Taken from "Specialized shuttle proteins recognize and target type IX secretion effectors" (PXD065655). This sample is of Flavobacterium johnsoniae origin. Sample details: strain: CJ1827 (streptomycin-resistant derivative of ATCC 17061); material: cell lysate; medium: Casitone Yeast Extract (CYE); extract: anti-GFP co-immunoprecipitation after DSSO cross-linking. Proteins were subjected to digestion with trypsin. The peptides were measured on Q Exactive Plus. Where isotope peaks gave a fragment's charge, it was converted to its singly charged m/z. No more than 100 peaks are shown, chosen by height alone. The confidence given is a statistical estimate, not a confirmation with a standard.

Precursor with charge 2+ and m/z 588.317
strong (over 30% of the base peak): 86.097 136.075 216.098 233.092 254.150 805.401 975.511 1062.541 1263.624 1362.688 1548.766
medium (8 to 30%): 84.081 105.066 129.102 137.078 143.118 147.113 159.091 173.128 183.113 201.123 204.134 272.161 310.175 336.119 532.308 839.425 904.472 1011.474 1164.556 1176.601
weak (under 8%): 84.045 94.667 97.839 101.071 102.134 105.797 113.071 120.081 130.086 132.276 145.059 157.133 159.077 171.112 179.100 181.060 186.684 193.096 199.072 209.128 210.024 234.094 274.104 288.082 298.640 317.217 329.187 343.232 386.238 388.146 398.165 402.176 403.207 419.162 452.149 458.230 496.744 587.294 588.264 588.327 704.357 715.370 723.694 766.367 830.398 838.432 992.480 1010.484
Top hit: ISAVTD[Carbamidomethyl]SQLGK [90%]
PTMs: carbamidomethylation on D6; Molecular formula: C49H86N14O19; Calculated monoisotopic mass: 1174.6194 Da; Backbone bonds with an ion: 9 of 10; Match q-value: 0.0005; Neutral mass: 1174.619 Da; Stretches of unproven order: S7-Q8
What each peak is:
y1 147.113
y2 204.134
y3 317.217
y5 532.308
y6 704.357
y7 805.401
y7^2 403.207
y8 904.472
y9 975.511
y10 1062.541
b2 201.123
b3 272.161
y1-H2O 129.102
y1-NH3 130.086
b2-H2O 183.113
b3-H2O 254.150
a2 173.128
D[Carbamidomethyl]SQ internal 388.146
immonium Q-NH3 84.045
immonium K-NH3 84.081
immonium L/I 86.097
immonium Q 101.071